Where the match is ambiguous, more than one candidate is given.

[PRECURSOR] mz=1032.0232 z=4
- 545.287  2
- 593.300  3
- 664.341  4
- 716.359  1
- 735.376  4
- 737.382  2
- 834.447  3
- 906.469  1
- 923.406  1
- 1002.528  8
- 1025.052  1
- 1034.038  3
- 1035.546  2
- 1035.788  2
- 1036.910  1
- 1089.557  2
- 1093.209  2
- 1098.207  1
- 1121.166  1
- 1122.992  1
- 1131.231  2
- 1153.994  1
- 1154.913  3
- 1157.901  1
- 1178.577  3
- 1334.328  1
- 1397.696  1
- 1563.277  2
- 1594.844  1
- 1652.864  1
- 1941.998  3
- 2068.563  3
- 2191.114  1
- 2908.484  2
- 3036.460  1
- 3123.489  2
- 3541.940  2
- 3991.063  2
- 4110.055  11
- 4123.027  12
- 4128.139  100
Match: LPEEW[+31.9898]SQWLGGSSWPGYVRPLPPAAIESPAVAAPAYSR [10%]; LPEEWSQW[+31.9898]LGGSSWPGYVRPLPPAAIESPAVAAPAYSR [10%]; LPEEWSQWLGGSSW[+31.9898]PGYVRPLPPAAIESPAVAAPAYSR [10%]
The site of the modification is ambiguous.
Identified fragments (top candidate): 593.300 = y5, 664.341 = y6, 735.376 = y7, 834.447 = y8, 1002.528 = y10, 1089.557 = y11, 545.287 = y11^2, 737.382 = y15^2, 1397.696 = b25^2, 3036.460 = b27, 3123.489 = b28

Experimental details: The sample comes from Homo sapiens. Sample details: material: esophageal biopsy. Digestion enzyme: trypsin. The instrument in this experiment was timsTOF Pro 2.